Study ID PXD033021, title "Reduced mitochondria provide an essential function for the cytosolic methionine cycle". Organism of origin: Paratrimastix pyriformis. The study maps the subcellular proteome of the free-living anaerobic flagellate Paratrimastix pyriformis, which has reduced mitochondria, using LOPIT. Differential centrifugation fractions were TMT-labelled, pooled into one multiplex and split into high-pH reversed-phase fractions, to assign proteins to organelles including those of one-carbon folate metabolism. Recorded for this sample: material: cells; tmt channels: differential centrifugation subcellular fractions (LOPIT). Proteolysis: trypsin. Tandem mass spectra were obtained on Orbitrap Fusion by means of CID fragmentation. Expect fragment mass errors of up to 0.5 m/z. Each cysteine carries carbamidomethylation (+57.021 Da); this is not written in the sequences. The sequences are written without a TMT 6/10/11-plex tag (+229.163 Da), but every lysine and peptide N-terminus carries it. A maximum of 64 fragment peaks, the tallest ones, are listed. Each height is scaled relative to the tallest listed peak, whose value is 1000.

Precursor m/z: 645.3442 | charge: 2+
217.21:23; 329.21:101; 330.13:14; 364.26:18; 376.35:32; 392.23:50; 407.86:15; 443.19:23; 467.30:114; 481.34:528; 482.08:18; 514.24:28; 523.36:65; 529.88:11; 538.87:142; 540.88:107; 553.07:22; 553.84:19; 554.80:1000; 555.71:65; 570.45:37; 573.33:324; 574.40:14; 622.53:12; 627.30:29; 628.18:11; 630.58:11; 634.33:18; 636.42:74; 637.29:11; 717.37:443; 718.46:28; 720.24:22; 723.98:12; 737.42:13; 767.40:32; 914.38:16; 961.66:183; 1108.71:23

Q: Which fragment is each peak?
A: 329.21: y2+ | 570.45: b3+ | 573.33: y4+ | 574.40: y4+ isotope | 636.42: prec-H2O++ | 717.37: b4+ | 718.46: b4+ isotope | 720.24: y5+ | 961.66: b6+ | 1108.71: b7+

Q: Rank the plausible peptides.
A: LNIM[Oxidation]PFFY (firm)

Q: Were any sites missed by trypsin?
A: It has none.

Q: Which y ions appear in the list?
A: y2, y4 and y5.